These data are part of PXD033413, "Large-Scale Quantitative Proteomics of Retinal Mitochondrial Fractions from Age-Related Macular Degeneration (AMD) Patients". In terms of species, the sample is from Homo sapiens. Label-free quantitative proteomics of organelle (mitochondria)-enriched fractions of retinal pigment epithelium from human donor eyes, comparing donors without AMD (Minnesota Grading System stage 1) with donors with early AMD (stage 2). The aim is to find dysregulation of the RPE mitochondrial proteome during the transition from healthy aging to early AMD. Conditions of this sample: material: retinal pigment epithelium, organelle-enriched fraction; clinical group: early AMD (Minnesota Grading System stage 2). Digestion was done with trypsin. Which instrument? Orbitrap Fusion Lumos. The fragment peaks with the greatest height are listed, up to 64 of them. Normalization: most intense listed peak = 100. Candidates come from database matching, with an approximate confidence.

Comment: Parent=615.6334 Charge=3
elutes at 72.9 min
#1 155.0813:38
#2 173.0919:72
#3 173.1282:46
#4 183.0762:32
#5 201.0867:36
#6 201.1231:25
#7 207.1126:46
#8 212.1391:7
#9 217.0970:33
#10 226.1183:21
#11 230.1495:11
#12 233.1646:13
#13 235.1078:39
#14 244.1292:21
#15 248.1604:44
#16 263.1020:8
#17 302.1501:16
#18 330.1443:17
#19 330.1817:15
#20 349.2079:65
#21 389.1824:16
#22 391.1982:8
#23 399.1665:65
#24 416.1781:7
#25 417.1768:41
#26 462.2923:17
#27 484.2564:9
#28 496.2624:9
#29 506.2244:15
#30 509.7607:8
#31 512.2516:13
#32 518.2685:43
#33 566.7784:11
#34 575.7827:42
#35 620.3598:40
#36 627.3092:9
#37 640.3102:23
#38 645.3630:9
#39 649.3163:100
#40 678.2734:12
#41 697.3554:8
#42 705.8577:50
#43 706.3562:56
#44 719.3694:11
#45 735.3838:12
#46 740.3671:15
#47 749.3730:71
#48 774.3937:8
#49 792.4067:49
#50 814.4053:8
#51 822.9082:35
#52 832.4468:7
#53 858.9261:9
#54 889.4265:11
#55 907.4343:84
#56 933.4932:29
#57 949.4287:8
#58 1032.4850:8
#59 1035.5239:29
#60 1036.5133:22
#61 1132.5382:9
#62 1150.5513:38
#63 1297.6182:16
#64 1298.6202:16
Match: EAFSLFDKDGDGTITTK
Match probability: 99%
Modifications: none; Formula: C81H125N19O30; Calculated mass: 1843.8840 Da; Explained intensity: 79%; Cleavages seen: 13 of 16; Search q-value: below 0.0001; Species: Homo sapiens; Residues whose order the peaks leave open: E1-A2, G12-T13, T16-K17
Ions assigned: a2 (173.0919) | int. SL-CO (173.1282) | b2-H2O (183.0762) | b2 (201.0867) | int. SL (201.1231) | int. FS-CO (207.1126) | int. FS-H2O (217.0970) | y2-H2O (230.1495) | int. FS (235.1078) | int. DK (244.1292) | y2 (248.1604) | int. FD (263.1020) | b3-H2O (330.1443) | y3 (349.2079) | int. FDK (391.1982) | int. DKDG (416.1781) | b4-H2O (417.1768) | y4 (462.2923) | int. FDKD (506.2244) | y10-NH3^2 (509.7607) | y10^2 (518.2685) | y11-H2O^2 (566.7784) | y11^2 (575.7827) | y6 (620.3598) | y12-H2O^2 (640.3102) | y12^2 (649.3163) | y13^2 (705.8577) | y13^2 13C (706.3562) | y7 (735.3838) | y14-H2O^2 (740.3671) | y14^2 (749.3730) | y8-H2O (774.3937) | y8 (792.4067) | y15^2 (822.9082) | y9-H2O (889.4265) | y9 (907.4343) | y10 (1035.5239) | y11-H2O (1132.5382) | y11 (1150.5513) | y12 (1297.6182) | y12 13C (1298.6202)